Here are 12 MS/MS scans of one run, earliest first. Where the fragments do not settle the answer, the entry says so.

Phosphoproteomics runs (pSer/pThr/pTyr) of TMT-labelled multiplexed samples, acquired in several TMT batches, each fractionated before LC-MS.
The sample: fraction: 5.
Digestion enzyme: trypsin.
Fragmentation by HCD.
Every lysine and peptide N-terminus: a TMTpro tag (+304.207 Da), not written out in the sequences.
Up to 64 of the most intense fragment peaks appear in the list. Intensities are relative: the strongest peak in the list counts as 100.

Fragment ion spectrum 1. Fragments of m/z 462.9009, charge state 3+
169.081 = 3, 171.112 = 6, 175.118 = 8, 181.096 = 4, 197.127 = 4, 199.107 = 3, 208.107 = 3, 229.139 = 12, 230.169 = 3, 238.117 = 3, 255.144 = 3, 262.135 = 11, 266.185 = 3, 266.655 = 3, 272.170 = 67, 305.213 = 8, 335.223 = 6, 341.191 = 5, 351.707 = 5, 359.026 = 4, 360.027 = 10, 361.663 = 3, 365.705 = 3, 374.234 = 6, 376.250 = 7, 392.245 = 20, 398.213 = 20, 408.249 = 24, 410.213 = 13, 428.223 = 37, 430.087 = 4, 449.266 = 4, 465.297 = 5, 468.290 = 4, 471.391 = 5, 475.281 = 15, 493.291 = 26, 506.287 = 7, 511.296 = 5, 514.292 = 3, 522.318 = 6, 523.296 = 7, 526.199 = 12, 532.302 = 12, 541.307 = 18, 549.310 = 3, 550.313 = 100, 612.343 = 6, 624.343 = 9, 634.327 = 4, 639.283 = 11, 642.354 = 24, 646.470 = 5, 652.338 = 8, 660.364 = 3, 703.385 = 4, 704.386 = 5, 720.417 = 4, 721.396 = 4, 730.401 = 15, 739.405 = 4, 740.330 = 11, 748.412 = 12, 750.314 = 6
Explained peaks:
175.12  y1
272.17  y2
526.20  y4
639.28  y5
740.33  y6
392.25  b1
493.29  b2
550.31  b3
748.41  b5
255.14  y2-NH3
341.19  y3-H3PO4
428.22  y4-H3PO4
541.31  y5-H3PO4
642.35  y6-H3PO4
361.66  y6-H2O^2
739.41  y7-H3PO4
475.28  b2-H2O
532.30  b3-H2O
730.40  b5-H2O
465.30  a2
522.32  a3
720.42  a5
171.11  PT-CO internal
181.10  PT-H2O internal
199.11  PT internal
305.21  intact tag
Candidates, best first:
#1 STGPTLSS[Phospho]PR (98%)
Modifications: phosphorylation on S8

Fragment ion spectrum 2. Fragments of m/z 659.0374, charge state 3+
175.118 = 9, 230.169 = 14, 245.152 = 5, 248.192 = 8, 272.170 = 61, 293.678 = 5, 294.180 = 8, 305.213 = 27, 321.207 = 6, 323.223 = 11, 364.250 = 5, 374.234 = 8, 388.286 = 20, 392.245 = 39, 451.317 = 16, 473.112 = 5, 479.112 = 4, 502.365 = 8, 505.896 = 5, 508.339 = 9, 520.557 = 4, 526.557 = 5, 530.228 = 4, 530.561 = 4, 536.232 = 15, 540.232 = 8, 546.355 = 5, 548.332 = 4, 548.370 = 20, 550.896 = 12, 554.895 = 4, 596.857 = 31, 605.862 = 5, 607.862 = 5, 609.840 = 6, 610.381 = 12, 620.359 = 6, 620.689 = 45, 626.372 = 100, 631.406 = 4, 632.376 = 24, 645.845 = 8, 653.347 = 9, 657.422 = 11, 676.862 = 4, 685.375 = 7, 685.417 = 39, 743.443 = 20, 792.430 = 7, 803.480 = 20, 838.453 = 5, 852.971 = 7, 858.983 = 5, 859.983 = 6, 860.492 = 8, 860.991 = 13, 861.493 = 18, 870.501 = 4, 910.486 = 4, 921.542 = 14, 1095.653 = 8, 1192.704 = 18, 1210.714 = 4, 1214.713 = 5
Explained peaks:
175.12  y1
272.17  y2
645.85  y8^2
792.43  y11^2
392.25  b1
685.42  b4
1095.65  y7-H3PO4
548.33  y7-H3PO4^2
1192.70  y8-H3PO4
596.86  y8-H3PO4^2
743.44  y11-H3PO4^2
803.48  b10-H3PO4^2
364.25  a1
657.42  a4
626.37  precursor-H3PO4^3
294.18  PPV internal
305.21  intact tag
Candidates, best first:
#1 SPPVPPPNKT[Phospho]PR (85%)
Modifications: phosphorylation on T10

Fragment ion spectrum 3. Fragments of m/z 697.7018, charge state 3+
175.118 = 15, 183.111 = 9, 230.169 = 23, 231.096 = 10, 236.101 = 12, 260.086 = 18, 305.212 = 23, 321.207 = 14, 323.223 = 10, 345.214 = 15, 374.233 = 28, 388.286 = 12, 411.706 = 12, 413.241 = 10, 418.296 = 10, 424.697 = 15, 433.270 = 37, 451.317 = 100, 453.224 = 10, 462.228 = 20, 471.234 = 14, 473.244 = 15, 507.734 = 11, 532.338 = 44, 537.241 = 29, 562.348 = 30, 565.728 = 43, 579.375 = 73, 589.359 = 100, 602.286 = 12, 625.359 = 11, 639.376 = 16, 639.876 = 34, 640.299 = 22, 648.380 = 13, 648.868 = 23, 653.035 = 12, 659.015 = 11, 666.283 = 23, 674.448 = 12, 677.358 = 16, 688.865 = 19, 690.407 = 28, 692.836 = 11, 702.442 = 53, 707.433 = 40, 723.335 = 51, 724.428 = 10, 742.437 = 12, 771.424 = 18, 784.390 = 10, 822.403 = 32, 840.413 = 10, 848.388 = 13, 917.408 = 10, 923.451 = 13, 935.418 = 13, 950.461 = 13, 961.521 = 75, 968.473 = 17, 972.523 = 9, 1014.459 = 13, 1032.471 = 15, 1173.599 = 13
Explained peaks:
451.32  y1
579.38  y2
707.43  y3
640.30  b3
840.41  b5
562.35  y2-NH3
690.41  y3-NH3
723.34  b4-H2O
742.44  b5-H3PO4
822.40  b5-H2O
923.45  b6-H2O
972.52  b7-H3PO4
1173.60  b9-H3PO4
305.21  intact tag
Candidates, best first:
#1 S[Phospho]PATVTESNLQQK (98%)
Modifications: phosphorylation on S1

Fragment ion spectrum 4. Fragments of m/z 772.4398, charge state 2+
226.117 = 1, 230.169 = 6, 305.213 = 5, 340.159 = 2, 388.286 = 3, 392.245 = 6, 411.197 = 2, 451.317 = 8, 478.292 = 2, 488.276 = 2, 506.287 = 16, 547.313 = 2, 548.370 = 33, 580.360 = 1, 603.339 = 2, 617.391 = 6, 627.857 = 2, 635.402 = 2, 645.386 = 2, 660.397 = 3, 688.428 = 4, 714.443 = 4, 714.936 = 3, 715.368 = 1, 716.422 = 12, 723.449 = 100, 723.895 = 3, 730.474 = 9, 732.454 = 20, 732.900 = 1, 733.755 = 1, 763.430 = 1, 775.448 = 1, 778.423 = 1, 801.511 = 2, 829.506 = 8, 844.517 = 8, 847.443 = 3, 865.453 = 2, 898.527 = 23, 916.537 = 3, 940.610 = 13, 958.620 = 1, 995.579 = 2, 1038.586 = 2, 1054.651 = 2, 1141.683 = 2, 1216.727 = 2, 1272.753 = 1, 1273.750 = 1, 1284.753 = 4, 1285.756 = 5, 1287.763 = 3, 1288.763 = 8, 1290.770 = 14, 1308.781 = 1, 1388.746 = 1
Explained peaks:
451.32  y1
548.37  y2
715.37  y3
1038.59  y6
392.25  b1
506.29  b2
603.34  b3
716.42  b4
829.51  b5
617.39  y3-H3PO4
730.47  y4-H3PO4
940.61  y6-H3PO4
1054.65  y7-H3PO4
488.28  b2-H2O
898.53  b6-H3PO4
995.58  b7-H3PO4
478.29  a2
688.43  a4
801.51  a5
723.45  precursor-H3PO4^2
763.43  precursor-H2O^2
305.21  intact tag
Candidates, best first:
#1 SNPLLS[Phospho]PK (99%)
Modifications: phosphorylation on S6

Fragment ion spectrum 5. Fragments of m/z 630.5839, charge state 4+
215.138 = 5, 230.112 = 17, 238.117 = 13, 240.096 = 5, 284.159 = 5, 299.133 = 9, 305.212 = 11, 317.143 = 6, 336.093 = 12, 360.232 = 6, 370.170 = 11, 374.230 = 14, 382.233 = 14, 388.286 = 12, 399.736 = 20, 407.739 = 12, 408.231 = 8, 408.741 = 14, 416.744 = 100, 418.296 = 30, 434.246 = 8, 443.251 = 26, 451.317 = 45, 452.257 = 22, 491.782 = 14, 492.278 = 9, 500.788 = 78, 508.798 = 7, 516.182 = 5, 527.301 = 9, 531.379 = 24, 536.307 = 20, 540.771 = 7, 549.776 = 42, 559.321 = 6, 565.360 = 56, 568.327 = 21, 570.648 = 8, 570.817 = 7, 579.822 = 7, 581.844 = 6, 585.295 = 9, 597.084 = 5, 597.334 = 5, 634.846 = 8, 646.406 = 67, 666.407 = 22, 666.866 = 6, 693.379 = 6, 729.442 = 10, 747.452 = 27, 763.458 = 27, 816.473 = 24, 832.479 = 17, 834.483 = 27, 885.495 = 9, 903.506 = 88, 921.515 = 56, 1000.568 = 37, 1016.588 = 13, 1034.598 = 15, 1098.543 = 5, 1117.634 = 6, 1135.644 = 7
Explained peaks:
451.32  y1
565.36  y2
666.41  y3
763.46  y4
382.23  y4^2
1098.54  y7
549.78  y7^2
585.30  y8^2
418.30  b1
531.38  b2
646.41  b3
747.45  b4
834.48  b5
921.52  b6
1034.60  b7
1135.64  b8
832.48  y5-H3PO4
416.74  y5-H3PO4^2
452.26  y6-H3PO4^2
1000.57  y7-H3PO4
500.79  y7-H3PO4^2
540.77  y7-H2O^2
536.31  y8-H3PO4^2
579.82  y9-H3PO4^2
729.44  b4-H2O
816.47  b5-H2O
903.51  b6-H2O
1016.59  b7-H2O
1117.63  b8-H2O
215.14  LT internal
230.11  TQ internal
299.13  TQS-H2O internal
317.14  TQS internal
336.09  PAS[Phospho] internal
305.21  intact tag
Candidates, best first:
#1 ILDTSSLTQSAPAS[Phospho]PTNK (99%)
Modifications: phosphorylation on S14

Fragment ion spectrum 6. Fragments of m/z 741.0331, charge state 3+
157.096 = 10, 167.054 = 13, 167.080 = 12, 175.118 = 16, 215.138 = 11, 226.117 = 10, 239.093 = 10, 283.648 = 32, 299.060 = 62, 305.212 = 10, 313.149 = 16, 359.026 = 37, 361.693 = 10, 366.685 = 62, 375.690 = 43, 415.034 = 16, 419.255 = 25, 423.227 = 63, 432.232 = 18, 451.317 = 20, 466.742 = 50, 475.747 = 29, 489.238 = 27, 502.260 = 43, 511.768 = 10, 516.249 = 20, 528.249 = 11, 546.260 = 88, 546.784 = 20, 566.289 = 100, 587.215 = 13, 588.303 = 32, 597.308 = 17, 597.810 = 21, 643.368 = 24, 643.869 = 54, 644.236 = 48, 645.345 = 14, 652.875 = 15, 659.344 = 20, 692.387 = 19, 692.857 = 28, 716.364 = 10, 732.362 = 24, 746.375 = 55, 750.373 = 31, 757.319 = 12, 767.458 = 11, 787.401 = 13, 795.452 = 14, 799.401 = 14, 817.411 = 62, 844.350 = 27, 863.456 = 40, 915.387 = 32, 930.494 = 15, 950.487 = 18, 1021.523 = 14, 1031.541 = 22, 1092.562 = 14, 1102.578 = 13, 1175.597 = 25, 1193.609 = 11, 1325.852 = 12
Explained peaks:
175.12  y1
587.22  y5
644.24  y6
757.32  y7
844.35  y8
915.39  y9
419.26  b1
566.29  b2
750.37  b4
863.46  b5
950.49  b6
1021.52  b7
1092.56  b8
1193.61  b9
489.24  y5-H3PO4
546.26  y6-H3PO4
659.34  y7-H3PO4
746.38  y8-H3PO4
817.41  y9-H3PO4
930.49  y10-H3PO4
1031.54  y11-H3PO4
1102.58  y12-H3PO4
732.36  b4-H2O
1175.60  b9-H2O
215.14  TL internal
305.21  intact tag
Candidates, best first:
#1 NM[Oxidation]PSLSAATLASLGGTSS[Phospho]R (55%)
#2 NM[Oxidation]PSLSAATLASLGGTS[Phospho]SR (35%)
#3 NM[Oxidation]PSLSAATLASLGGT[Phospho]SSR (10%)
Localization is not certain.

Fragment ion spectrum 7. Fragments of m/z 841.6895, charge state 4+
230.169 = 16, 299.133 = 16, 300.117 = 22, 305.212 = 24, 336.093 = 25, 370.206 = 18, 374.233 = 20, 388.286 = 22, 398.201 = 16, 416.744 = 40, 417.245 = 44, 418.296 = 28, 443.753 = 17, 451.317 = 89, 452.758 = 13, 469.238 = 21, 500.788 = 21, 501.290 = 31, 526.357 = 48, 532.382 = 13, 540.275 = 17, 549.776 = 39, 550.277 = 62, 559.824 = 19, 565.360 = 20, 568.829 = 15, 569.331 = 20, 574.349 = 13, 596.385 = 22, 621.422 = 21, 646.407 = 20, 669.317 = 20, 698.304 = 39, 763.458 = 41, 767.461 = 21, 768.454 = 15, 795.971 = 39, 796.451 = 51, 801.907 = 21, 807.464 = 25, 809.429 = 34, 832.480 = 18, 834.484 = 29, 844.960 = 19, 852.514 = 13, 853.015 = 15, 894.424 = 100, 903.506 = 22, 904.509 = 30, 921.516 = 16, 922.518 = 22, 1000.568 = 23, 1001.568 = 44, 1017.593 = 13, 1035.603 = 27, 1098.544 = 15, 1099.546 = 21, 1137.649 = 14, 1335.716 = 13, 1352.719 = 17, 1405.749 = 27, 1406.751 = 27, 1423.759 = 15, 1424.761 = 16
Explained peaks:
451.32  y1
526.36  y4^2
844.96  y11^2
698.30  b3
894.42  b5
596.39  y6-H3PO4^2
767.46  y10-H3PO4^2
795.97  y11-H3PO4^2
852.51  y12-H3PO4^2
796.45  b5-H3PO4
1335.72  b12-H3PO4
299.13  PGSG internal
336.09  AS[Phospho]P internal
398.20  PGSGV internal
469.24  PGSGVA internal
305.21  intact tag
853.02  y12-H3PO4^2 13C
Candidates, best first:
#1 S[Phospho]PEPVPGSGVAAEIGGDAVAS[Phospho]PAKK (85%)
Modifications: phosphorylation on S1 and phosphorylation on S21

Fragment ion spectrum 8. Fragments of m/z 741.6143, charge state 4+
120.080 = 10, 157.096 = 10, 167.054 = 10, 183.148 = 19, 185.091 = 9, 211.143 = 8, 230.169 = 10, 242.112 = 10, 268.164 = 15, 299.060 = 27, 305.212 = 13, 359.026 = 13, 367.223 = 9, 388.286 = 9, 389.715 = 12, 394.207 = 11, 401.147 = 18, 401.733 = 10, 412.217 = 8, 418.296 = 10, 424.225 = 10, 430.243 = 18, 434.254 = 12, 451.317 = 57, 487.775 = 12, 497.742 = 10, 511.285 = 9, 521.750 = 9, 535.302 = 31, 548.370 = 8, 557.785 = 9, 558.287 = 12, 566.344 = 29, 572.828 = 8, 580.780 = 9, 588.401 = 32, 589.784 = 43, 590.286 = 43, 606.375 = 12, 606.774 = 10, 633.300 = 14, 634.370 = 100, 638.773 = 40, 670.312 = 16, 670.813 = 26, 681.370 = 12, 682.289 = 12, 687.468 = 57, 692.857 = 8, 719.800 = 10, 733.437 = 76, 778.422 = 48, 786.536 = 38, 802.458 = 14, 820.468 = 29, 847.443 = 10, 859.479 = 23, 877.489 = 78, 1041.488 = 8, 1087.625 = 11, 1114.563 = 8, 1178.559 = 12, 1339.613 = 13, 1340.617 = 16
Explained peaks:
451.32  y1
566.34  y2
681.37  y3
778.42  y4
389.72  y4^2
638.77  y8^2
682.29  y9^2
434.25  b1
535.30  b2
634.37  b3
733.44  b4
820.47  b5
877.49  b6
1087.63  b8
847.44  y5-H3PO4
424.23  y5-H3PO4^2
497.74  y6-H3PO4^2
1178.56  y8-H3PO4
589.78  y8-H3PO4^2
606.77  y8-CH4SO^2
633.30  y9-H3PO4^2
802.46  b5-H2O
859.48  b6-H2O
606.38  a3
157.10  GV internal
183.15  PL-CO internal
185.09  SP internal
211.14  PL internal
242.11  SGP internal
268.16  GPL internal
305.21  intact tag
590.29  y8-H3PO4^2 13C
Candidates, best first:
#1 ETVVSGPLGVEDISPSM[Oxidation]S[Phospho]PDDK (99%)
Modifications: oxidation on M17 and phosphorylation on S18

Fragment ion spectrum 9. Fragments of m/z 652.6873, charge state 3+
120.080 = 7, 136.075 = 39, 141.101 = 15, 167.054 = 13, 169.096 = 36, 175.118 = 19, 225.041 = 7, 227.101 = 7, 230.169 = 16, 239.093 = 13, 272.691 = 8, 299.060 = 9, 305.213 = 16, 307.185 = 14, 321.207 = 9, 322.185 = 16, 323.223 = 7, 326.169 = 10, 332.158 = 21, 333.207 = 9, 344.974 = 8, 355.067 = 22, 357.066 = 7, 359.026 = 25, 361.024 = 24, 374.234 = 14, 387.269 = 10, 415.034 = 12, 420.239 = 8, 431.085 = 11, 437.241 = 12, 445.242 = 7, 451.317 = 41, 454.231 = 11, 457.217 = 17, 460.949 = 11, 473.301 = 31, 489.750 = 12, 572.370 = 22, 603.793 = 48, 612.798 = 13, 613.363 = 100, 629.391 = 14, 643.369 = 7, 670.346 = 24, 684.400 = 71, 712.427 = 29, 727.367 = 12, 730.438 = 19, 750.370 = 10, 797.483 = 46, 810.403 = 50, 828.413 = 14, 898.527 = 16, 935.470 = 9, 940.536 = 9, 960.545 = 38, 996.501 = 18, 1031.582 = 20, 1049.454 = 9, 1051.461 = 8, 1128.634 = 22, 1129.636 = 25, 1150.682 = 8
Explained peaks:
175.12  y1
387.27  y3
613.36  y5
307.19  y5^2
684.40  y6
797.48  y7
960.55  y8
1031.58  y9
1128.63  y10
670.35  b3
727.37  b4
828.41  b5
996.50  b7
473.30  b2-H3PO4
572.37  b3-H3PO4
629.39  b4-H3PO4
730.44  b5-H3PO4
810.40  b5-H2O
898.53  b7-H3PO4
141.10  PA-CO internal
169.10  PA internal
227.10  PE internal
326.17  PEV internal
332.16  PAY internal
445.24  PAYL internal
136.08  imm Y
305.21  intact tag
1129.64  y10 13C
Candidates, best first:
#1 S[Phospho]VVGTPAYLAPEVLR (98%)
Modifications: phosphorylation on S1

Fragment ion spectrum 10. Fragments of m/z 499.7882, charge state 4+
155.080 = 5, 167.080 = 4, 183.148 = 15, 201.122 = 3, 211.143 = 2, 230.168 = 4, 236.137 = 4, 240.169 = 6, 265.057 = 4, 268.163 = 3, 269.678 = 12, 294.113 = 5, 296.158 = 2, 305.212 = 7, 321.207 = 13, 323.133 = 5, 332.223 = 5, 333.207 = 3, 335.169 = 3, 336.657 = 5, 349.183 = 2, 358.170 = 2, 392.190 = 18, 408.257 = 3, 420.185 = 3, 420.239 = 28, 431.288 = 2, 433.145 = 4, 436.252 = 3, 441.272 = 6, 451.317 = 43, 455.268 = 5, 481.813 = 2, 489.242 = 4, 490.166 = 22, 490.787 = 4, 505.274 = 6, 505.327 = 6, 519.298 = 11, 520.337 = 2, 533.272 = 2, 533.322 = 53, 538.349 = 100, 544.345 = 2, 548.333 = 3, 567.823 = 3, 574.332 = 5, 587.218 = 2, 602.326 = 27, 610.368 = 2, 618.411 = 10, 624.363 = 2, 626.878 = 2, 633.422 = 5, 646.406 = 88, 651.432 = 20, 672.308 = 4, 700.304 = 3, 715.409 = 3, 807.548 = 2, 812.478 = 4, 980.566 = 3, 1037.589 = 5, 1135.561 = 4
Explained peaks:
451.32  y1
538.35  y2
269.68  y2^2
651.43  y3
431.29  y5^2
420.24  b1
533.32  b2
646.41  b3
1135.56  b8
520.34  y2-H2O
633.42  y3-H2O
626.88  y10-H3PO4^2
812.48  b5-H3PO4
980.57  b7-H3PO4
1037.59  b8-H3PO4
505.33  a2
618.41  a3
155.08  GP internal
183.15  LP-CO internal
201.12  LS internal
211.14  LP internal
265.06  PS[Phospho] internal
268.16  GPI internal
433.15  PS[Phospho]PA internal
436.25  PAGPI internal
490.17  PS[Phospho]PAG internal
587.22  PS[Phospho]PAGP internal
305.21  intact tag
Candidates, best first:
#1 DLLPS[Phospho]PAGPILSK (95%)
Modifications: phosphorylation on S5

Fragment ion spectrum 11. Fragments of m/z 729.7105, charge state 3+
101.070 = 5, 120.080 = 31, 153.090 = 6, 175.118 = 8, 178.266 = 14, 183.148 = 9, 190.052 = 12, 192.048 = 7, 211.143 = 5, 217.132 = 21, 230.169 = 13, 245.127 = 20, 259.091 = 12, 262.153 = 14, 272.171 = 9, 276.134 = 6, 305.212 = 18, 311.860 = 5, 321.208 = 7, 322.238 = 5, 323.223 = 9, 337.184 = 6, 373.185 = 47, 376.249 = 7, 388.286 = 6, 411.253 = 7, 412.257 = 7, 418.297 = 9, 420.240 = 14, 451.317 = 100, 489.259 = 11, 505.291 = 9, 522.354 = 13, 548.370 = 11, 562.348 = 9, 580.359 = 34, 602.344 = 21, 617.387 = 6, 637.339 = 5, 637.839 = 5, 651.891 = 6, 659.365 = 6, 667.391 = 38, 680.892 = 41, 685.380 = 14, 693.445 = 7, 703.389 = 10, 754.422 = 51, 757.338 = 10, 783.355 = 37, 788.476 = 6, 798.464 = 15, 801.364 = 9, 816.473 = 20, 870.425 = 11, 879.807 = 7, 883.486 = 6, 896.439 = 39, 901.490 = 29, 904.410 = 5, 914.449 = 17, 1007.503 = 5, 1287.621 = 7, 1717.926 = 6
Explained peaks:
451.32  y1
580.36  y2
667.39  y3
754.42  y4
901.49  y5
637.34  y8^2
420.24  b1
801.36  b4
914.45  b5
562.35  y2-H2O
883.49  y5-H2O
489.26  b2-H3PO4
602.34  b3-H3PO4
703.39  b4-H3PO4
783.36  b4-H2O
816.47  b5-H3PO4
896.44  b5-H2O
183.15  LP-CO internal
211.14  LP internal
217.13  PF-CO internal
245.13  PF internal
276.13  FQ internal
373.19  PFQ internal
101.07  imm Q
120.08  imm F
305.21  intact tag
637.84  y8^2 13C
Candidates, best first:
#1 DS[Phospho]LTLPFQFSSEK (98%)
Modifications: phosphorylation on S2

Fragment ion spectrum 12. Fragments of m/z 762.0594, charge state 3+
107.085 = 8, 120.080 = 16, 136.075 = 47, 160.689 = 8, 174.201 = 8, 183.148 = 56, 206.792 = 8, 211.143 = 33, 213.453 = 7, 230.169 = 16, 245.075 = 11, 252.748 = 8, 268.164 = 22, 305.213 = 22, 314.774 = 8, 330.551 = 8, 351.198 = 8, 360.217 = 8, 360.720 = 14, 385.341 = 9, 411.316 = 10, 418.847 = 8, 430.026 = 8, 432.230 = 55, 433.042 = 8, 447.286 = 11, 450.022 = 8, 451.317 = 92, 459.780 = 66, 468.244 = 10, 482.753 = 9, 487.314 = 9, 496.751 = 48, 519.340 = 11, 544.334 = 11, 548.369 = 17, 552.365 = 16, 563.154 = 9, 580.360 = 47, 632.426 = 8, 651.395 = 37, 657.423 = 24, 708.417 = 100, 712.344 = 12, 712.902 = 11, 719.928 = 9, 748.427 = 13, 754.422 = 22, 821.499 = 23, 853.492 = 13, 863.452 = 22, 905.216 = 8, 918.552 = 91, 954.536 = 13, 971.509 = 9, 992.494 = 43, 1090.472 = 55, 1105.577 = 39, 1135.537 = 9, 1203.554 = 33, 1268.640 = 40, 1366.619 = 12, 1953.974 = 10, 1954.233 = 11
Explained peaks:
451.32  y1
580.36  y2
651.40  y3
708.42  y4
821.50  y5
918.55  y6
459.78  y6^2
1090.47  b6
1203.55  b7
1366.62  b8
748.43  b4-H3PO4
863.45  b5-H3PO4
992.49  b6-H3PO4
1105.58  b7-H3PO4
1268.64  b8-H3PO4
183.15  PL-CO internal
211.14  PL internal
245.08  DE internal
268.16  PLG internal
468.24  PLGAE internal
120.08  imm F
136.08  imm Y
305.21  intact tag
Candidates, best first:
#1 NLS[Phospho]FDELYPLGAEK (90%)
Modifications: phosphorylation on S3